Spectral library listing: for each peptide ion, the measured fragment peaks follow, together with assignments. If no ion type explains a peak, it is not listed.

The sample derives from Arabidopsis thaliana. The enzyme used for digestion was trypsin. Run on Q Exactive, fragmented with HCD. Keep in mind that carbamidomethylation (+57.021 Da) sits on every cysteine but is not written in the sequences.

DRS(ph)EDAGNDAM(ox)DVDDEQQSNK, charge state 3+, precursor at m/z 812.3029
261.156=87 <y2+>
263.070=108 <int M(ox)D>
287.098=36 <int GND>
334.107=75 <int DAM(ox)>
348.188=245 <y3+>
449.135=46 <int DAM(ox)D>
470.199=46 <b4-H3PO4+>
471.680=34 <b9-H3PO4++>
476.247=126 <y4+>
507.199=51 <b10-H3PO4++>
511.665=34 <b9-H2O++>
520.670=344 <b9++>
556.187=100 <b10++>
580.719=52 <b11-H3PO4++>
587.281=42 <y5-NH3+>
604.304=87 <y5+>
629.706=122 <b11++>
638.234=58 <b12-H3PO4++>
638.735=59 <b12-H3PO4++ M+1>
656.269=33 <b6-H3PO4+>
662.770=160 <y11++>
678.216=34 <b12-H2O++>
678.709=71 <b12-NH3++>
683.203=125 <b5+>
687.218=207 <b12++>
698.293=54 <y12++>
733.349=123 <y6+>
754.242=215 <b6+>
790.969=120 <precursor-CH4SO+++>
806.297=57 <precursor-H2O+++>
806.627=109 <precursor-NH3+++>
848.376=199 <y7+>
925.302=168 <b8+>
942.356=63 <b9-H3PO4+>
945.388=49 <y8-H2O+>
946.374=102 <y8-NH3+>
963.401=999 <y8+>
1013.394=81 <b10-H3PO4+>
1040.333=237 <b9+>
1062.469=177 <y9+>
1094.345=53 <b10-NH3+>
1111.368=272 <b10+>
1160.474=52 <y10-NH3+>
1177.498=336 <y10+>
1258.413=69 <b11+>
1324.532=124 <y11+>
1373.433=96 <b12+>
Probability correct: 99%